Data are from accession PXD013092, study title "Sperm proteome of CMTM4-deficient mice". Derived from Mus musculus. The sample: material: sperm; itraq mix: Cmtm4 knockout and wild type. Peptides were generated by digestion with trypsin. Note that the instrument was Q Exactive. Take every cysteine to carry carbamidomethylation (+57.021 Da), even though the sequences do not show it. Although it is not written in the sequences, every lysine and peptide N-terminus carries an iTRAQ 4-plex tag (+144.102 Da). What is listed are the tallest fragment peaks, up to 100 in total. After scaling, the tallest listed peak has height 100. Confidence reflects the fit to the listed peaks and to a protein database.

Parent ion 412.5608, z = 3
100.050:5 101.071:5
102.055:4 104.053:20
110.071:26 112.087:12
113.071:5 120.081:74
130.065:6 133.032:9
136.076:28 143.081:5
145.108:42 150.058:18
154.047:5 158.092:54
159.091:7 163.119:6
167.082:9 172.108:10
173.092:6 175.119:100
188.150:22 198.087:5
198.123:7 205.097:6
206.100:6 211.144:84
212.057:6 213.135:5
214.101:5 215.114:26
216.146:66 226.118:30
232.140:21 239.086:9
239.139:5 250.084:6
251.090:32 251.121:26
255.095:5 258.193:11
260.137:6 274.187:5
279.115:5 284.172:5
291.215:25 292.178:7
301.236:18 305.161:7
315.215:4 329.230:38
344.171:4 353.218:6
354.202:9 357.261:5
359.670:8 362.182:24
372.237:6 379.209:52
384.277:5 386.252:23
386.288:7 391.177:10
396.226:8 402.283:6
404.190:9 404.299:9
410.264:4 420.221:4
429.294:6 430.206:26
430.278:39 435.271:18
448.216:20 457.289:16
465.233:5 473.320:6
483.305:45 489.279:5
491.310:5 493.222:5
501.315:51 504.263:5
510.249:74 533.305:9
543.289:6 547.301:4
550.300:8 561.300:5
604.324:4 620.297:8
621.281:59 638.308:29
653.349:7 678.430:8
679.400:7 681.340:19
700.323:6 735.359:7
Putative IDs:
#1 AITAPQMFGR: near certain, 99%
Modifications: only the fixed ones; Matched intensity: 59%; Cleavages seen: 9 of 9; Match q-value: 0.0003; Measured neutral mass: 1234.661 Da
Annotated peaks:
ion	m/z
Imm-Q	101.071
Imm-M	104.053
Imm-R-NH3	112.087
Imm-F	120.081
tag ion	145.108
y1-NH3+	158.092
int. TA	173.092
y1+	175.119
a1+	188.150
int. PQ-CO	198.123
int. FG	205.097
y2-NH3+	215.114
b1+	216.146
int. PQ	226.118
y2+	232.140
int. MF-CO	251.121
int. MF	279.115
a2+	301.236
b2+	329.230
y6-NH3++	359.670
y3-NH3+	362.182
y3+	379.209
a3+	402.283
b3+	430.278
a4+	473.320
b4-H2O+	483.305
y4-NH3+	493.222
b4+	501.315
y4+	510.249
y5-NH3+	621.281
y5+	638.308
y6+	735.359